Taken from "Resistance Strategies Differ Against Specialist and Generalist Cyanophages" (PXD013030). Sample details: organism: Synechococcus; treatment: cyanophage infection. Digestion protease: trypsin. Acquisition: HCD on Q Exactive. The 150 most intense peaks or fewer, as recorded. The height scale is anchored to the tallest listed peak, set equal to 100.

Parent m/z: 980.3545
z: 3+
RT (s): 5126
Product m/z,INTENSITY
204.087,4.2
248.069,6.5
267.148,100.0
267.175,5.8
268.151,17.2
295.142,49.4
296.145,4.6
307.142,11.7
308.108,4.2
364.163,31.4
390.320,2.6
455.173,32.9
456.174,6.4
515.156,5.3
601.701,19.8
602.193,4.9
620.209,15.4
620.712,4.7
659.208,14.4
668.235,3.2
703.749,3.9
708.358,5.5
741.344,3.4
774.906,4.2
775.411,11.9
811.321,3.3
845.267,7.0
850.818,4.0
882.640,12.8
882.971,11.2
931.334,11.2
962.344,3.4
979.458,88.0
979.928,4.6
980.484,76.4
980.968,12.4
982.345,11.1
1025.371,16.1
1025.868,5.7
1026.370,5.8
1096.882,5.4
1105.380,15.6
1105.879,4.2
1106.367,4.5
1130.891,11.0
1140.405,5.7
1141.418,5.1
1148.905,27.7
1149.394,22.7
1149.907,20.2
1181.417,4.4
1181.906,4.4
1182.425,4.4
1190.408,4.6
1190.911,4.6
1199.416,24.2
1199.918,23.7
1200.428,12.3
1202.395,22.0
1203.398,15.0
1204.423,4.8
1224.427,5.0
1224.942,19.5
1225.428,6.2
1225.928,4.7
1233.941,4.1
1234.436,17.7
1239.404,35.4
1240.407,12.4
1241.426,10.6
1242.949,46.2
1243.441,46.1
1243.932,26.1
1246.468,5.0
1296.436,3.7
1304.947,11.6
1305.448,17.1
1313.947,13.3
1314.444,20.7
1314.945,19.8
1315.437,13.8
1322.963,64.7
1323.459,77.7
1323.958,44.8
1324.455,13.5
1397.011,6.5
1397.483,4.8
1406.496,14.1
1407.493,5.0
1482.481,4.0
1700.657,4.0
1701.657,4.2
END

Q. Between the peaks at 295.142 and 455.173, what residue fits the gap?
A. Gap: 160.031 | Match: cysteine (C) with carbamidomethylation | Residue mass: 160.031

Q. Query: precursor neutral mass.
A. 2938.042 Da, calculated as (m/z − 1.00728) × 3.

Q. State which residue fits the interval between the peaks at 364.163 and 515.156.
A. Gap 150.993: cysteine (C) with trioxidation, residue mass 150.994.

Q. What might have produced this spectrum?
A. FFC[Carbamidomethyl]STSC[Carbamidomethyl]STGHANNEPC[Carbamidomethyl]HGEGSC[Trioxidation]GC[Carbamidomethyl]K
Posterior probability: 90%

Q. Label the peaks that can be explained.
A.
267.148 → a2
1323.459 → y24^2 13C
1322.963 → y24^2
295.142 → b2
1242.949 → y23^2
1243.441 → y23^2 13C
1323.958 → y24^2 13C2
1239.404 → y11
455.173 → b3
364.163 → y3
1148.905 → y21^2
1243.932 → y23^2 13C2
1199.416 → y22^2
1199.918 → y22^2 13C
1314.444 → y24-H2O^2 13C
1314.945 → y24-H2O^2 13C2
1234.436 → y23-NH3^2
268.151 → a2 13C
1025.371 → y19^2
1105.380 → y20^2
620.209 → y11^2
659.208 → y6
1315.437 → y24-H2O^2 13C3
1324.455 → y24^2 13C3
1313.947 → y24-H2O^2
1240.407 → y11 13C
1200.428 → y22^2 13C2
307.142 → y2
931.334 → y17^2
982.345 → y9
845.267 → y8
248.069 → internal C[Carbamidomethyl]S
456.174 → b3 13C
1026.370 → y19^2 13C2
1025.868 → y19^2 13C
1140.405 → y21-NH3^2
1096.882 → y20-NH3^2
515.156 → y4
602.193 → y5
1204.423 → b22-NH3^2
620.712 → y11^2 13C
1190.408 → y22-H2O^2
1190.911 → y22-H2O^2 13C
296.145 → b2 13C
1105.879 → y20^2 13C
1701.657 → b15 13C
1233.941 → y23-H2O^2
1700.657 → b15
1482.481 → y13
850.818 → b15^2